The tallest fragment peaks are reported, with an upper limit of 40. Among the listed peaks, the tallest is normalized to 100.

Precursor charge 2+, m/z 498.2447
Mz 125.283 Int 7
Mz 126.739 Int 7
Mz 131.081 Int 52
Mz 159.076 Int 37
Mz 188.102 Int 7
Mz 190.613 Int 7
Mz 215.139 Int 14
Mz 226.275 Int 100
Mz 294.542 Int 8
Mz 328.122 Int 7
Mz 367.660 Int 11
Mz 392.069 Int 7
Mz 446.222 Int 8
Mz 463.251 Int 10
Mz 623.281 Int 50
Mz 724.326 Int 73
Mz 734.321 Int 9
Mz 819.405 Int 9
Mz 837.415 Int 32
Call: SALTC[+57.0215]NTTK [0.99]
Modifications: carbamidomethylation on C5; Chemical formula: C39H70N12O16S; Precursor error: -0.5 ppm; Backbone bonds with an ion: 4 of 8; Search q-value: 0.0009; Source protein: DNA-directed RNA polymerase subunit beta'' (rpoC2, Q7PCJ6); Protein positions: 392-400; Protein's organism: Chlamydomonas reinhardtii; Residues the ladder does not order: S1-A2, N6-K9
Fragment matches: 131.081 (a2), 159.076 (b2), 215.139 (LT internal), 446.222 (y4-NH3), 463.251 (y4), 623.281 (y5), 724.326 (y6), 819.405 (y7-H2O), 837.415 (y7)

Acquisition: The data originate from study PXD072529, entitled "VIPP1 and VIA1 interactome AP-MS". Species listed for the study: Synechocystis sp. PCC 6803 and Chlamydomonas reinhardtii. Sample details: extract: co-immunoprecipitation eluate, in-gel trypsin digest. Digested with trypsin. The fragments were produced by HCD.